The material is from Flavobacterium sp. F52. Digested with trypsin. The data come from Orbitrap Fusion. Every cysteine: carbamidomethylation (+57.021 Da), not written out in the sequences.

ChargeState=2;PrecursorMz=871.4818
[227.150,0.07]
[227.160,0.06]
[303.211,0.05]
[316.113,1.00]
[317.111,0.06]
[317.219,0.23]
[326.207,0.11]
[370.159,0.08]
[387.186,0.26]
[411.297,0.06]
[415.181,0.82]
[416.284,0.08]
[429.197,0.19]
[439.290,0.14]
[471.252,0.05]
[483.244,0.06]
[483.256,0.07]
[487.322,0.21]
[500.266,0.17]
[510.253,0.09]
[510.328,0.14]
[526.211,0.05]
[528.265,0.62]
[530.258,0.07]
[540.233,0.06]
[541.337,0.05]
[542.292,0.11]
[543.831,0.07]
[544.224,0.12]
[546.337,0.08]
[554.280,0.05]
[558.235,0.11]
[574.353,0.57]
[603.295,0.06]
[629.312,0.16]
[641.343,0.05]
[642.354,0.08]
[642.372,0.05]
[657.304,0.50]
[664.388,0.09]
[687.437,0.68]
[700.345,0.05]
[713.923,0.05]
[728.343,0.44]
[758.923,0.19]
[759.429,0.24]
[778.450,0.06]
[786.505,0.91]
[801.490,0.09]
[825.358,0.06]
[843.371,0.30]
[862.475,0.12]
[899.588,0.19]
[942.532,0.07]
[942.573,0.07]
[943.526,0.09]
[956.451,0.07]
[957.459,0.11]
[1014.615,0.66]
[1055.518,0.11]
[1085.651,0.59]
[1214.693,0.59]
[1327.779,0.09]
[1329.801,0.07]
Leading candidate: GEEVLEADIVLSAVGIK
Probability correct: 99%
Formula: C77H132N18O27
Error: -1.1 ppm
Share of listed intensity explained: 78%
Backbone bonds with an ion: 13 of 16
Order not fixed by the main ion series: G1-E2, G15-K17
Identified fragments: [(316.113, "b3"), (317.219, "y3"), (387.186, "a4"), (415.181, "b4"), (416.284, "y4"), (429.197, "int LEAD"), (487.322, "y5"), (500.266, "a5"), (510.253, "b5-18"), (528.265, "b5"), (574.353, "y6"), (629.312, "a6"), (657.304, "b6"), (664.388, "y13^2+"), (687.437, "y7"), (700.345, "a7"), (713.923, "y14^2+"), (728.343, "b7"), (778.450, "y15^2+"), (786.505, "y8"), (825.358, "b8-18"), (843.371, "b8"), (862.475, "precursor-18^2+"), (899.588, "y9"), (956.451, "b9"), (1014.615, "y10"), (1055.518, "b10"), (1085.651, "y11"), (1214.693, "y12"), (1327.779, "y13")]